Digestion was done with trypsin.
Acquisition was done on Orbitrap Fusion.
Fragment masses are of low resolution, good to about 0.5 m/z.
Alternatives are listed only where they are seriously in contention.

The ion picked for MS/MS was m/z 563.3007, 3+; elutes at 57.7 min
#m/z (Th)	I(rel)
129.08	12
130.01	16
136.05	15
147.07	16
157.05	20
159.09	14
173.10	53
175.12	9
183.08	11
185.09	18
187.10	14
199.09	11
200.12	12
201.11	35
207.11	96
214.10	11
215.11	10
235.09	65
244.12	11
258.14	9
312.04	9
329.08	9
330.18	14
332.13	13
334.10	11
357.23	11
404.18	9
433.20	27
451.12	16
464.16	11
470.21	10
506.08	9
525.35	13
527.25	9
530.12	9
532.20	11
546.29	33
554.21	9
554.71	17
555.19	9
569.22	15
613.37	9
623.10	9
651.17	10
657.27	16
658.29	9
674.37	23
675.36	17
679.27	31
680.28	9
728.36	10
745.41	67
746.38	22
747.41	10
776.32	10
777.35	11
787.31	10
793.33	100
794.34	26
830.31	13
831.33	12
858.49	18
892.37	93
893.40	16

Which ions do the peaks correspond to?
147.07 -> y1 +K, 332.13 -> y3 +GQ, 433.20 -> y4 +T, 546.29 -> y5 +I, 674.37 -> y6 +Q, 745.41 -> y7 +A, 858.49 -> y8 +L, 201.11 -> b2 +SL, 330.18 -> b3 +E, 830.31 -> b8, 679.27 -> b13++, 129.08 -> y1-H2O, 258.14 -> y2-NH3, 728.36 -> y7-NH3, 183.08 -> b2-H2O, 470.21 -> b5-H2O, 173.10 -> a2, 746.38 -> y7 isotope

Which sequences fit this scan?
SLEASVNELAQITGQK
ID confidence: confident
Other contenders: nothing close